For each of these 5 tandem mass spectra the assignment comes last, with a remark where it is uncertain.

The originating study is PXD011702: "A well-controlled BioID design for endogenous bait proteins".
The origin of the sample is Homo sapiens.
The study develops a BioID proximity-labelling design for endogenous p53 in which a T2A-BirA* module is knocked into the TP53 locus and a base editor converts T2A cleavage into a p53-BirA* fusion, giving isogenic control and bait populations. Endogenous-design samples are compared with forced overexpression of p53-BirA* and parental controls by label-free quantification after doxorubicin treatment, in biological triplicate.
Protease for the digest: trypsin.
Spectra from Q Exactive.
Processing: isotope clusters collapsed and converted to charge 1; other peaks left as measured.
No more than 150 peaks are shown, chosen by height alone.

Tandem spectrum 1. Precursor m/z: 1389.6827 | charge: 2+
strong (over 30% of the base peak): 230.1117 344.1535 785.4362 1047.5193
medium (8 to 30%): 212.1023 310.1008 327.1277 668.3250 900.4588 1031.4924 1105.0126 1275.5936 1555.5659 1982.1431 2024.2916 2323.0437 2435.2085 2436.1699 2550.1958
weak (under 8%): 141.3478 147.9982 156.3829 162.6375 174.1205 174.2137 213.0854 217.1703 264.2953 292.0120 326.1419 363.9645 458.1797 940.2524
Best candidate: DKLDTLVDFPINDLDMSEFLINPN
Probability correct: 90%
Peaks accounted for:
212.10,y2-H2O
213.09,y2-NH3
230.11,y2
326.14,y3-H2O
327.13,y3-NH3
344.15,y3
785.44,b7
900.46,b8
1031.49,b18++
1047.52,b9
1105.01,b19++
1275.59,y11-NH3
2435.21,b21

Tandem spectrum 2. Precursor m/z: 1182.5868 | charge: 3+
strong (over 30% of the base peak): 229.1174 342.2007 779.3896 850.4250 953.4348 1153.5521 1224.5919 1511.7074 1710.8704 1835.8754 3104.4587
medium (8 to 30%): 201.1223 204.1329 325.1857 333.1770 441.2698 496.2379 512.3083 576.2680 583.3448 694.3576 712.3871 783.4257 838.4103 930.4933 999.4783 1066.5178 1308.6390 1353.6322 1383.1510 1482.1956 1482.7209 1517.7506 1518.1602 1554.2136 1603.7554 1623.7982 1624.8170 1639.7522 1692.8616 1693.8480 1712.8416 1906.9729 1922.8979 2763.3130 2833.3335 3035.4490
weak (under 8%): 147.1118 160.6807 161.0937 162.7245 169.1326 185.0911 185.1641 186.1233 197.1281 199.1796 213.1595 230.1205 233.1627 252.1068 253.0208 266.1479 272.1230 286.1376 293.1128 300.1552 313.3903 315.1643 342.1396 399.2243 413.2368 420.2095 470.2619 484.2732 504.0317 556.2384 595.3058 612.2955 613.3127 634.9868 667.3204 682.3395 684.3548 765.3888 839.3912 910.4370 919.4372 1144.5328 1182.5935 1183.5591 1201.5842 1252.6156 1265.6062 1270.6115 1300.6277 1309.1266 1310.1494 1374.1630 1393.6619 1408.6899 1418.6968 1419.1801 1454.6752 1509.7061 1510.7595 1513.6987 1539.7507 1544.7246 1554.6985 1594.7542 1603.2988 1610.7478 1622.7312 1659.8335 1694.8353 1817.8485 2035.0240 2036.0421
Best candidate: DLLVAAEAFSELNHLSPVQGTEASLCAPSVYEGK
Probability correct: 90%
Peaks accounted for:
147.11,y1
169.13,internal-PV-CO
185.09,internal-SP
185.16,internal-LV-CO
186.12,y2-H2O
197.13,internal-PV
201.12,a2
204.13,y2
213.16,internal-LV
229.12,b2
230.12,b2 isotope
252.11,internal-NH
272.12,internal-AAE
293.11,internal-YE
315.16,y3-H2O
325.19,internal-PVQ
333.18,y3
342.20,b3
441.27,b4
496.24,y4
512.31,b5
576.27,internal-PSVYE
583.34,b6
595.31,y5
612.30,internal-PVQGTE
682.34,y6
712.39,b7
779.39,y7
783.43,b8
850.43,y8
930.49,b9
953.43,y9
1066.52,y10
1153.55,y11
1224.59,y12
1308.64,y25++
1353.63,y13
1408.69,y27-H2O++
1454.68,y14
1482.20,y28++
1510.76,b14
1511.71,y15
1544.72,y30-NH3++
1622.73,y16-NH3
1639.75,y16
1692.86,b16-H2O
1710.87,b16
1817.85,y18-H2O
1835.88,y18
1906.97,b18
1922.90,y19
2035.02,b19
2036.04,b19 isotope
2763.31,y26

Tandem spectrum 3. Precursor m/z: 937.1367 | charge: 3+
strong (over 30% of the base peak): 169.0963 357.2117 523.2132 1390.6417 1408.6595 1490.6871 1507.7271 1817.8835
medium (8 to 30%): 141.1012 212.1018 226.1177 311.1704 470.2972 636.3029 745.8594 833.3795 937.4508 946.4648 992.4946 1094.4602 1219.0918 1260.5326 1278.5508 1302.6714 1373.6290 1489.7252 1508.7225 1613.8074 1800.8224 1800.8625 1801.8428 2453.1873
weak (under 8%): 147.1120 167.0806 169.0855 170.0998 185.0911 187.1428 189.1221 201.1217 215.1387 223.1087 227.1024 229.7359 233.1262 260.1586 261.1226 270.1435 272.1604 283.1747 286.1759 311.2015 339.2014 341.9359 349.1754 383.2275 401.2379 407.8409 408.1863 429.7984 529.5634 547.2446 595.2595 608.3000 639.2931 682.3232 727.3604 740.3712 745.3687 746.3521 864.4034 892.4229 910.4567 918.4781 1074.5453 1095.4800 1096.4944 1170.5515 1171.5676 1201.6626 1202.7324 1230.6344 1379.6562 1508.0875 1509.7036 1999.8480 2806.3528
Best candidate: QGPPHINHDDPSLVPNVPYFDLPAGL
Probability correct: 90%
Peaks accounted for:
141.10,internal-PA-CO
167.08,internal-PS-H2O
169.10,internal-PA
170.10,internal-PA isotope
185.09,internal-PS
189.12,y2
201.12,internal-SL
212.10,internal-PN
226.12,internal-PAG
233.13,internal-PY-CO
260.16,y3
261.12,internal-PY
311.17,internal-VPN
339.20,y4-H2O
357.21,y4
470.30,y5
523.21,internal-PYFD
547.24,b10-H2O++
636.30,internal-PYFDL
639.29,b12-H2O++
727.36,b7-NH3
745.37,b14-H2O++
745.86,b14-NH3++
864.40,b8-NH3
992.49,y9
1094.46,b10-NH3
1170.55,b21++
1278.55,b12-NH3
1302.67,y12
1390.64,b13-H2O
1408.66,b13
1489.73,b14-H2O
1490.69,b14-NH3
1507.73,b14
1508.72,b14 isotope
1800.86,b17-NH3
1817.88,b17
2453.19,b22

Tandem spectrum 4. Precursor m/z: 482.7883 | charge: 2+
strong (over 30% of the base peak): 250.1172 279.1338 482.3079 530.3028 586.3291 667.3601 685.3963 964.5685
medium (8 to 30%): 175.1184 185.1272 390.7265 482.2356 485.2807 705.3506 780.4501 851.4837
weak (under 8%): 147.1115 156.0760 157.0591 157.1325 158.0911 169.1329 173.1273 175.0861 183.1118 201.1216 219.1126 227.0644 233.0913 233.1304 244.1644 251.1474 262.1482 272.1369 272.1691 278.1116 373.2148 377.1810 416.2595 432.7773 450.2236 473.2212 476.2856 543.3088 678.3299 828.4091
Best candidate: LALHNQIR
Probability correct: 99%
Peaks accounted for:
157.13,a2
158.09,y1-NH3
175.12,y1
185.13,b2
251.15,internal-LH
390.73,y6++
416.26,y3
530.30,y4
667.36,y5
780.45,y6
851.48,y7
964.57,precursor

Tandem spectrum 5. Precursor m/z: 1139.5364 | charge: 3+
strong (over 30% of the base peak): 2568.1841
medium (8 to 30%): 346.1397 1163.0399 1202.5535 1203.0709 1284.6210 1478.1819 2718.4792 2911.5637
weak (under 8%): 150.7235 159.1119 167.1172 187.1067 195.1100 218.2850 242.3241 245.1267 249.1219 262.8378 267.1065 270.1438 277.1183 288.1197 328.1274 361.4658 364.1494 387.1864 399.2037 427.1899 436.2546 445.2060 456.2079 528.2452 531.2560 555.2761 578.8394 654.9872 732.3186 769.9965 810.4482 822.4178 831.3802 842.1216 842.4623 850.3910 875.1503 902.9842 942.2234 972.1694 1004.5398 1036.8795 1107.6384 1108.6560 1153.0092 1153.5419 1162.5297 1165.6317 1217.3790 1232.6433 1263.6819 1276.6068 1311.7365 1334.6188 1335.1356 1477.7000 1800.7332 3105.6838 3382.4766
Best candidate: EFSVTDAVPFPISLIWNHDSEDTEGVHEVF
Probability correct: 60%
Competing matches: other 40%
Peaks accounted for:
159.11,internal-SV-CO
187.11,internal-SV
245.13,internal-PF
249.12,a2
267.11,internal-HE
277.12,b2
288.12,internal-TDA
346.14,b3-H2O
364.15,b3
387.19,internal-VTDA
445.21,b4-H2O
531.26,y4
732.32,b7-H2O
831.38,b8-H2O
1153.54,y20-H2O++
1162.53,y20++
1163.04,y20++ isotope
1284.62,y22++
1477.70,y26++
1800.73,y15
2568.18,y22